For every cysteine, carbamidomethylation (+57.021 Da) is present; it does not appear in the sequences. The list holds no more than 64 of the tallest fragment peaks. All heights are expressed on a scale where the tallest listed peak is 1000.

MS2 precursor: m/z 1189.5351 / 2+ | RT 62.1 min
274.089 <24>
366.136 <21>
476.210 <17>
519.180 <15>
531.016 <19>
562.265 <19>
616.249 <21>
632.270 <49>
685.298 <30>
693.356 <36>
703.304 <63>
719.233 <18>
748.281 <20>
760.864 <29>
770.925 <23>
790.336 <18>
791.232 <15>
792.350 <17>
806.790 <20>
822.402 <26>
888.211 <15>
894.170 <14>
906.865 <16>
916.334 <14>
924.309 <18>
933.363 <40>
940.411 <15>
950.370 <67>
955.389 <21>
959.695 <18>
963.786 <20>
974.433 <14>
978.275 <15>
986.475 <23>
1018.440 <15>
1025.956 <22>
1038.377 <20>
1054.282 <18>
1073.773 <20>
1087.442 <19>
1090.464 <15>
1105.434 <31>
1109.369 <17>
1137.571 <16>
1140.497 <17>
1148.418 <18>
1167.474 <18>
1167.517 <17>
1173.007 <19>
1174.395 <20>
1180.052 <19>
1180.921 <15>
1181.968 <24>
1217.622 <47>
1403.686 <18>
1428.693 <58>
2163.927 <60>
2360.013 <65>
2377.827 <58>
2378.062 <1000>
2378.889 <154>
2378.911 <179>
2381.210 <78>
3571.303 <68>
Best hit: TIECQASCPDPPSIENGDFIK (prob. 90%)
Mass error: -0.4 ppm
Intensity explained: 48%
Bonds covered: 7 of 20
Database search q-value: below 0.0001
Protein match: Sushi domain-containing protein (LOC115158775, A0A674A7X2)
Measured neutral mass: 2377.056 Da
Stretches of unproven order: T1-I2, E3-Q5, P9-I14, N16-K21
Identified fragments:
- b(5), 632.270
- b(6)-H2O, 685.298
- y(6), 693.356
- b(6), 703.304
- b(7), 790.336
- y(7), 822.402
- b(8), 950.370
- y(13), 1428.693
- y(19), 2163.927
- prec, 2378.062

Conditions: enzyme=trypsin. Acquisition was done on timsTOF Pro.